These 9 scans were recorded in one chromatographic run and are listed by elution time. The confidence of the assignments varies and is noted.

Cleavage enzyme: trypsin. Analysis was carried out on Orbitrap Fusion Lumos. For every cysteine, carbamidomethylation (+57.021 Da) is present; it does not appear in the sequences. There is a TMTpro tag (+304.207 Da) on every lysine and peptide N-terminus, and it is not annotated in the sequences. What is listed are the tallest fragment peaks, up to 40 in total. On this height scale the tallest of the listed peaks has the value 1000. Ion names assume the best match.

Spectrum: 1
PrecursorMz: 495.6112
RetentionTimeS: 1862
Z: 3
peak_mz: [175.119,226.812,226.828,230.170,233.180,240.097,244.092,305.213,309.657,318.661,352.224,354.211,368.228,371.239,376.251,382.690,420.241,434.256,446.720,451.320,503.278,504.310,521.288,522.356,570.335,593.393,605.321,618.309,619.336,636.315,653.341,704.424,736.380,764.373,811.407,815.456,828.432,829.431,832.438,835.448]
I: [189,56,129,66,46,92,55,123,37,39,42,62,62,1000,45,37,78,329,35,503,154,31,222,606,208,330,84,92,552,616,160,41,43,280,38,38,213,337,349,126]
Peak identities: y1 451.320, y2 522.356, y3 593.393, b1 434.256, b2 521.288, b3 636.315, b4 764.373, y4-NH3 704.424, b2-H2O 503.278, b3-H2O 618.309, a4 736.380, internal DQ 244.092, tag ion 305.213
Rank 1: ESDQQAAK, 0.99

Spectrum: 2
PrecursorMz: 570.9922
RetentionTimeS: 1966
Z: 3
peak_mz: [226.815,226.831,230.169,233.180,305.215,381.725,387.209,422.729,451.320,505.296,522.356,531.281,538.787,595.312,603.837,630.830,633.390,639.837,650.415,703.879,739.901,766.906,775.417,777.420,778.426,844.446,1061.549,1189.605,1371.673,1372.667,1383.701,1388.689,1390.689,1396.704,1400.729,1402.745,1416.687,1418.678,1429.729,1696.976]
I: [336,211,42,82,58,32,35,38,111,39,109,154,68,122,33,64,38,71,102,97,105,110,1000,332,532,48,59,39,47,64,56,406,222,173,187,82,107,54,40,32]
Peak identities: y1 451.320, y2 522.356, y3 650.415, y8++ 603.837, b2 505.296, b7 1061.549, b7++ 531.281, b8 1189.605, b8++ 595.312, b9++ 630.830, y4-NH3++ 381.725, b4-NH3++ 387.209, b5-NH3 844.446, b5-NH3++ 422.729, a3 633.390, tag ion 305.215
Rank 1: AEREAAEQAK, 0.90

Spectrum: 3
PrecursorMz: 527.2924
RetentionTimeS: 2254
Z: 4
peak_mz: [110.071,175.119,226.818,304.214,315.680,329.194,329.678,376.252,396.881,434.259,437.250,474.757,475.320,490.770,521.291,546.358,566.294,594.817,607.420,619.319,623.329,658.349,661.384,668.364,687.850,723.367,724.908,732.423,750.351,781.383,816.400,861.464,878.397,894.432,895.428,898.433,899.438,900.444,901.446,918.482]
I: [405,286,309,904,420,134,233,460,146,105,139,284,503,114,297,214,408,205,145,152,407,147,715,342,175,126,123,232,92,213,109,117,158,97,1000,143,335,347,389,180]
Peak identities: y1 175.119, y2 607.420, y2++ 304.214, y9++ 668.364, y10++ 724.908, b1 434.259, b2 521.291, b3 658.349, b3++ 329.678, imm(H) 110.071
Rank 1: ESHLNGEAEVEKR, 0.95
Probable co-eluting peptide: AVADAEGHAEEDKR, 4+, precursor 527.28. Ions: b2 475.320, b3 546.358, b4 661.384, b5 732.423, b6 861.464, b7 918.482

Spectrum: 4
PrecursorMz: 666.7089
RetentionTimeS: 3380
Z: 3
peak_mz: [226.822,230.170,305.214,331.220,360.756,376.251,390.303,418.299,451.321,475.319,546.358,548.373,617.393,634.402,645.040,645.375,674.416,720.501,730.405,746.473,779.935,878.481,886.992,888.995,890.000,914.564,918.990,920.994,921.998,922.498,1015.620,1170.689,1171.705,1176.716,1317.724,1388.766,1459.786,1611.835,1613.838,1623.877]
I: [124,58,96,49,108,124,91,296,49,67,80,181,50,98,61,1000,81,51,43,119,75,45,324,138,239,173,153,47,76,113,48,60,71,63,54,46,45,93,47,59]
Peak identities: y3 720.501, y3++ 360.756, b1 376.251, b2 475.319, b3 546.358, b4 617.393, b5 674.416, y6-CH4SO 1015.620, y9-CH4SO 1317.724, y10-CH4SO 1388.766, p-CH4SO+++ 645.375, tag ion 305.214
Rank 1: AVAAGMNPM(+15.99)DLKR, 0.45; else AVAAGM(+15.99)NPMDLKR, 0.45
Positional isomers that this scan does not fully resolve.

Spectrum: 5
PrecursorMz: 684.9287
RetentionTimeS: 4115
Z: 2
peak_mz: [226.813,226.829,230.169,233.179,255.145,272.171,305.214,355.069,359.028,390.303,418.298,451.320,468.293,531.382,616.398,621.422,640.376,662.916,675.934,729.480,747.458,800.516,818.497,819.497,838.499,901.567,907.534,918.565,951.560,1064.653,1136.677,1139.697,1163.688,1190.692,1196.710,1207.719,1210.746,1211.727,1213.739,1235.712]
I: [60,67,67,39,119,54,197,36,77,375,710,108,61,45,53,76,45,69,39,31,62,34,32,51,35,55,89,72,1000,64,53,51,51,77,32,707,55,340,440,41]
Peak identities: y2 272.171, y4 468.293, y6 640.376, y9 951.560, b1 418.298, b3 616.398, b4 729.480, b5 800.516, b6 901.567, y2-NH3 255.145, a1 390.303, tag ion 305.214
Rank 1: IPTIATPVPR, 0.99

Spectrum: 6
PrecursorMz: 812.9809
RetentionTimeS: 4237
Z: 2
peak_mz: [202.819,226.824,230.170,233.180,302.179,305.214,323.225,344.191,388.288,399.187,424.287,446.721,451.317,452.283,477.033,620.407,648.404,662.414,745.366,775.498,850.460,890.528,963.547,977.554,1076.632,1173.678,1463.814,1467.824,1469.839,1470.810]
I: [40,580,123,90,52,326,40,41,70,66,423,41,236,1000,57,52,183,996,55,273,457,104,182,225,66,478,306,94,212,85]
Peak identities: y1 451.317, y3 662.414, y4 775.498, y5 890.528, y6 977.554, y7 1076.632, y8 1173.678, b1 452.283, b3 648.404, b5 850.460, b6 963.547, a1 424.287, a3 620.407, internal PVSD 399.187, tag ion 305.214
Rank 1: FPVSDLPNK, 0.99

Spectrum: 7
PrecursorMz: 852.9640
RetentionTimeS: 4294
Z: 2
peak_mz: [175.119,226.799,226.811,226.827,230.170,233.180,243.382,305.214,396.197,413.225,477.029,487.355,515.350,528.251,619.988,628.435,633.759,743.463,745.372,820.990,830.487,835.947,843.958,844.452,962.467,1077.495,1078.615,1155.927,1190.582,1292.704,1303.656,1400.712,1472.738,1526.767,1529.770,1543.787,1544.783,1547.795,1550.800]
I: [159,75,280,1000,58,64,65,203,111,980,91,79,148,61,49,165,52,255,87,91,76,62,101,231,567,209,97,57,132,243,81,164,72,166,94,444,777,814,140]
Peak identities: y1 175.119, y3 413.225, y4 528.251, y8 962.467, y9 1077.495, y10 1190.582, y11 1303.656, b2 515.350, b3 628.435, b4 743.463, b5 830.487, b7 1078.615, b9 1292.704, y3-NH3 396.197, a2 487.355, p-H2O++ 843.958, p-NH3++ 844.452, tag ion 305.214
Rank 1: PLLDSFTVDHTR, 0.99

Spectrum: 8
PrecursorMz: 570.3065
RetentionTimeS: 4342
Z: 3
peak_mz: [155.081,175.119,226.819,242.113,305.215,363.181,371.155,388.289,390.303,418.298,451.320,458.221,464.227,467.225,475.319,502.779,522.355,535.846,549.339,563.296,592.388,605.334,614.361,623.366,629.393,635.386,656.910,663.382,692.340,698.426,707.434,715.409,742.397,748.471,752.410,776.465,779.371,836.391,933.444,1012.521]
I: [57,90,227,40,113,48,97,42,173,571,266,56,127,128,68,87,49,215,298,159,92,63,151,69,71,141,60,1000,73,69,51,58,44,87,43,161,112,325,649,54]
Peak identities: y1 175.119, y3 363.181, y4 464.227, y5 563.296, y6 692.340, y7 779.371, y8 836.391, y9 933.444, y9++ 467.225, b1 418.298, b2 549.339, b3 663.382, b4 776.465, y9-H2O++ 458.221, a1 390.303, a3 635.386, a4 748.471, internal PG 155.081, internal PGS 242.113, internal PGSE 371.155, tag ion 305.215
Rank 1: IMNIPGSEVTGMR, 0.99

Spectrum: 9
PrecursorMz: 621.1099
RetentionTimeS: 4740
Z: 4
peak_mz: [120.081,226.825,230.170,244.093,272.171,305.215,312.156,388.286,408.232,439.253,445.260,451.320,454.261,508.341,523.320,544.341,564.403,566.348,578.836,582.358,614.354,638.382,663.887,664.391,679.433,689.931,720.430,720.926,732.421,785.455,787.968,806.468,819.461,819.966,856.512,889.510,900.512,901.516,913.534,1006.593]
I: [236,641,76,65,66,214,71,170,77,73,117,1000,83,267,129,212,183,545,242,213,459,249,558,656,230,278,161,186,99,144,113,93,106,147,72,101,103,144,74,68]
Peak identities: y1 451.320, y2 566.348, y3 679.433, y5 913.534, b6++ 578.836, b7++ 614.354, b8++ 663.887, b9++ 720.430, b11-H2O++ 819.461, imm(F) 120.081, tag ion 305.215, b8++ 13C 664.391, b9++ 13C 720.926, b11-H2O++ 13C 819.966
Rank 1: KGM(+15.99)ASGAVIESFLDK, 0.99
Probable co-eluting peptide: YLGPATVYEIK, 3+, precursor 621.37. Ions: y2 564.403, b3 638.382, b5 806.468, y4 856.512, b7 1006.593